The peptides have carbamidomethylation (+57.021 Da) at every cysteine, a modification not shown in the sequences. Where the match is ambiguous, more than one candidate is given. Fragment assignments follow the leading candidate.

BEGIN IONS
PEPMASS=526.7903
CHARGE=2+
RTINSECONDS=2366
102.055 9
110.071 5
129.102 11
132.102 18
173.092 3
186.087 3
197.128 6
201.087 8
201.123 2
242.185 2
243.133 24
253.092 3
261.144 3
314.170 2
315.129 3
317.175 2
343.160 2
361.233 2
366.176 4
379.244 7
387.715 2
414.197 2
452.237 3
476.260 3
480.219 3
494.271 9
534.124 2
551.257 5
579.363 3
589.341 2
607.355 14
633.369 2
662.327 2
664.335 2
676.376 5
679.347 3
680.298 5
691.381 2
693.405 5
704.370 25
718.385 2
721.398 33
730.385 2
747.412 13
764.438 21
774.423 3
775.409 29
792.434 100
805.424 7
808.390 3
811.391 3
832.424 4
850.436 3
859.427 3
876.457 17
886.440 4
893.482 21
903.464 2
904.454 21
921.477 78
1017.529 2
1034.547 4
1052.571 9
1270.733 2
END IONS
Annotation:
132.10 → y1
261.14 → y2
366.18 → b3
607.36 → b5
721.40 → b6
792.43 → b7
921.48 → b8
243.13 → y2-H2O
314.17 → y3-H2O
589.34 → b5-H2O
704.37 → b6-NH3
774.42 → b7-H2O
775.41 → b7-NH3
387.72 → b7-H2O++
903.46 → b8-H2O
904.45 → b8-NH3
452.24 → b8-H2O++
579.36 → a5
693.41 → a6
764.44 → a7
893.48 → a8
1052.57 → precursor
173.09 → internal-AE-CO
186.09 → internal-NA
201.09 → internal-AE
242.19 → internal-IK
253.09 → internal-HD
315.13 → internal-NAE
494.27 → internal-HDIK
102.06 → immonium E
110.07 → immonium H
Top hit: LHDIKNAEL
Estimated confidence: 50%
Not ruled out: LHDKINAEL (45%)
These differ by one swap of neighbours.

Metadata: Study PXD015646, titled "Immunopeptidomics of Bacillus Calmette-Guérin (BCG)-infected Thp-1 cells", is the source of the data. Experimental condition: organism: Homo sapiens infected with Mycobacterium bovis BCG; strain: THP-1; material: macrophage-like cells (PMA-differentiated); treatment: infection with BCG-GFP; extract: HLA class I-bound peptides (W6/32 immunoprecipitation); fraction: pooled even HPLC fractions. Prep note: protease digestion skipped. Instrument | Orbitrap Fusion Lumos.